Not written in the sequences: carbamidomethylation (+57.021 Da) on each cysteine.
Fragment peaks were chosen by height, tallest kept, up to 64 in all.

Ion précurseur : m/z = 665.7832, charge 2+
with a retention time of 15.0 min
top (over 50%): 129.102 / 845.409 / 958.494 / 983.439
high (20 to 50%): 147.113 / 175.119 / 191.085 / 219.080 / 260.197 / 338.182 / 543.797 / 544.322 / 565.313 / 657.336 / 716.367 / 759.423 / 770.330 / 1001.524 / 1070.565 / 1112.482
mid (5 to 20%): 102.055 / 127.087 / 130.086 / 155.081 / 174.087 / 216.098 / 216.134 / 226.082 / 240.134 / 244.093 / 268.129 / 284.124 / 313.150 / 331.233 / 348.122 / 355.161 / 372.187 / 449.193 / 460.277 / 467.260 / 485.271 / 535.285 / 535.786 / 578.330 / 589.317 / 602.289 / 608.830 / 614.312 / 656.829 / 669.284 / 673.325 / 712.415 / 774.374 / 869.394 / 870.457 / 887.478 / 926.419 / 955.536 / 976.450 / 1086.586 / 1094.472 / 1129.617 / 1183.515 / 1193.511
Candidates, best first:
  M(+15.99)AEGGVTSEDYR, near certain, 99%
Modified residues: oxidation on M1
Elemental formula: C53H83N15O23S
Monoisotopic mass: 1329.5507 Da
Cleavages seen: 9 of 11
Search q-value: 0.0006
Protein: Ataxin-3 (ATXN3, P54252)
Species: Homo sapiens
Measured neutral mass: 1329.552 Da
Residues the ladder does not order: S8-D10
Assigned peaks:
| m/z | ion |
|---|---|
| 102.055 | imm(E) |
| 155.081 | b2-CH4SO |
| 175.119 | y1 |
| 191.085 | a2 |
| 219.080 | b2 |
| 226.082 | internal EGG-H2O |
| 244.093 | internal EGG |
| 284.124 | b3-CH4SO |
| 338.182 | y2 |
| 348.122 | b3 |
| 669.284 | y5 |
| 770.330 | y6 |
| 869.394 | y7 |
| 926.419 | y8 |
| 983.439 | y9 |
| 1094.472 | y10-H2O |
| 1112.482 | y10 |
| 1183.515 | y11 |

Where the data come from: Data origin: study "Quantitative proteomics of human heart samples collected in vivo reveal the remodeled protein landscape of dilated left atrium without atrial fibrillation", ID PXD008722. The sample originates from Homo sapiens. Tissue homogenized, TCA precipitated, reduced/alkylated, Lys-C/trypsin in-solution digest, C18 SepPak desalting, high-pH reversed-phase prefractionation into 12 fractions; nano-LC C18 1 h gradient, Q Exactive HF, positive ESI, data-dependent Top12 HCD. Recorded for this sample: material: right atrium biopsy; clinical group: mitral valve regurgitation; fraction: 7. The protease here was trypsin. Fragmentation was done with HCD.